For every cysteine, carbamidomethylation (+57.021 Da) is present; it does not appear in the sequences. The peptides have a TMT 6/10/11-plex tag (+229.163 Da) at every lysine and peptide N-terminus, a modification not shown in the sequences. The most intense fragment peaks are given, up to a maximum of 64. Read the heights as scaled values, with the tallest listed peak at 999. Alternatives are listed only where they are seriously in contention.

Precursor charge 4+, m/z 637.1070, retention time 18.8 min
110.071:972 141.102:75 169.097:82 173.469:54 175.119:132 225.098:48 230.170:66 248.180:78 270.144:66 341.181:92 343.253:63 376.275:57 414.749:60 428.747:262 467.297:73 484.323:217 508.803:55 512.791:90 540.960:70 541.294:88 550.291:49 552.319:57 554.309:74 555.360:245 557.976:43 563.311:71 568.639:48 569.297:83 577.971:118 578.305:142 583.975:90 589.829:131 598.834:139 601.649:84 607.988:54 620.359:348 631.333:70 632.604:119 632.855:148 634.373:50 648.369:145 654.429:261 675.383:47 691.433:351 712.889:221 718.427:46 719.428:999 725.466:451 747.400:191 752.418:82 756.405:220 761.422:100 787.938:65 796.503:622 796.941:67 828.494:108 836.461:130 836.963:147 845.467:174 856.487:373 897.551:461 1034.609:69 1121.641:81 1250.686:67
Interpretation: IYGGVHPATAVESHTAAVAPLVR, 99%
Modified residues: only the fixed ones
Calculated mass: 2544.4015 Da
Precursor mass error: -1.0 ppm
Matched intensity: 90%
Bond coverage: 18 of 22
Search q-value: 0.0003
Protein match: N(6)-L-threonylcarbamoyladenine synthase (CTHT_0059790, G0SEV0)
Location: 84-106
Order not fixed by the main ion series: Y2-G4, P20-V22
Peaks accounted for:
ion	m/z
H immonium	110.07
int. PA-CO	141.10
int. PA	169.10
y(1)+	175.12
int. SH	225.10
cleaved tag	230.17
int. PAT	270.14
int. PATA	341.18
b(1)+	343.25
b(6)++	428.75
y(4)-NH3+	467.30
y(4)+	484.32
y(10)-H2O++	508.80
b(8)++	512.79
b(14)+++	550.29
y(11)-H2O++	552.32
b(9)-H2O++	554.31
y(5)+	555.36
b(9)++	563.31
b(15)+++	583.98
b(10)-H2O++	589.83
b(10)++	598.83
b(4)+	620.36
b(17)+++	631.33
prec-H2O++++	632.60
prec-NH3++++	632.86
b(11)++	648.37
y(6)+	654.43
y(13)++	675.38
a(5)+	691.43
b(12)++	712.89
b(5)+	719.43
y(7)+	725.47
b(13)-H2O++	747.40
y(15)-H2O++	752.42
b(13)++	756.41
y(15)++	761.42
y(16)-H2O++	787.94
y(8)+	796.50
y(16)++	796.94
a(6)+	828.49
y(17)-H2O++	836.46
y(17)-H2O++ isotope	836.96
y(17)++	845.47
b(6)+	856.49
y(9)+	897.55
y(10)+	1034.61
y(11)+	1121.64
y(12)+	1250.69

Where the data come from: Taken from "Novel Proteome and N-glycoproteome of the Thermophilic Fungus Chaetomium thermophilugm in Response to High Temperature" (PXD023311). Taxon: Thermochaetoides thermophila. Conditions of this sample: strain: CGMCC 3.17990; material: mycelium; medium: CCM medium; time: 3 days growth; temperature: 30, 50 and 55 °C mixed in one TMT set; fraction: 18. Proteins were subjected to digestion with trypsin. The spectra come from Q Exactive Plus, and fragmentation was by HCD.